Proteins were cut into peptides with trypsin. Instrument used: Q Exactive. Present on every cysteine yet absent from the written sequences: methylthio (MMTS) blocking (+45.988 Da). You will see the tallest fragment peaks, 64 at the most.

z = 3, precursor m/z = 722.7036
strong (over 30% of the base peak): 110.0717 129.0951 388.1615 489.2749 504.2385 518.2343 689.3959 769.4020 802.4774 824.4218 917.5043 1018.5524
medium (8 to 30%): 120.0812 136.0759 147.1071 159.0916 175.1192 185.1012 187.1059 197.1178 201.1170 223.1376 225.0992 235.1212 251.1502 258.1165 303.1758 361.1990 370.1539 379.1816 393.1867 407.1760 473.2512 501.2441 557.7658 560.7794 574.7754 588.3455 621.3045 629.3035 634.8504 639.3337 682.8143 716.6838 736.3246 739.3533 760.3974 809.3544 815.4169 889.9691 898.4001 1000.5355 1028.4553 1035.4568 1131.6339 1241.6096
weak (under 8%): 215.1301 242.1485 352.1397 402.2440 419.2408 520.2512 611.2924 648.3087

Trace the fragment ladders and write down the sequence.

The precursor appears at m/z 722.7036 with charge 3+; its neutral mass is 2165.089 Da.

The y ladder begins at 19.018 (water plus a proton) and is read from the C-terminus:
y1 175.1192: +156.1014 = R
y 303.1758: +128.0566 = a gap that may be Q, or A + G (this step gives no order)
y 402.2440: +99.0682 = V
y 489.2749: +87.0309 = S
y 588.3455: +99.0706 = V
y 689.3959: +101.0504 = T
y 802.4774: +113.0815 = L/I
y 917.5043: +115.0269 = D
y 1018.5524: +101.0481 = T
y 1131.6339: +113.0815 = L/I
From: last y ion; to: whole peptide (MH+); difference: 1034.46 = residues not identified by this step

b ions in order from the N-terminus, measured from a proton (1.007):
b 388.1615: +387.1542 = residues not identified by this step
b 501.2441: +113.0826 = L/I
b 629.3035: +128.0594 = Q
b 898.4001: +269.0966 = residues not identified by this step
b 1035.4568: +137.0567 = H

Partial sequence: (387.1542 Da)LQ(269.0966 Da)HLTDLTVSV(128.0566 Da)R. Leu and Ile weigh the same, so both are written L.

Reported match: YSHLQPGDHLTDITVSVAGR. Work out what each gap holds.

YSH accounts for the 387.1542 gap (calc. 387.154).
PGD accounts for the 269.0966 gap (calc. 269.101).
AG accounts for the 128.0566 gap (calc. 128.059).
Total: 2165.087 Da calculated, 2165.089 Da from the precursor.

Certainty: 99%
Fragment annotation: 110.0717 imm. H | 1018.5524 y10 | 689.3959 y7 | 769.4020 y15++ | 824.4218 y16-H2O++ | 917.5043 y9 | 388.1615 b3 | 489.2749 y5 | 802.4774 y8 | 518.2343 b9++ | 136.0759 imm. Y | 629.3035 b5 | 682.8143 b12++ | 251.1502 internal HL | 175.1192 y1 | 898.4001 b8 | 1131.6339 y11 | 370.1539 b3-H2O | 588.3455 y6 | 760.3974 y15-H2O++ | 501.2441 b4 | 225.0992 internal SH | 639.3337 y18+++ | 574.7754 b10++ | 1035.4568 b9 | 187.1059 internal VS | 889.9691 y17++ | 473.2512 a4 | 1000.5355 y10-H2O | 739.3533 b13++ | 303.1758 y3 | 634.8504 y12++ | 520.2512 internal PGDHL | 242.1485 internal LQ | 402.2440 y4 | 611.2924 b5-H2O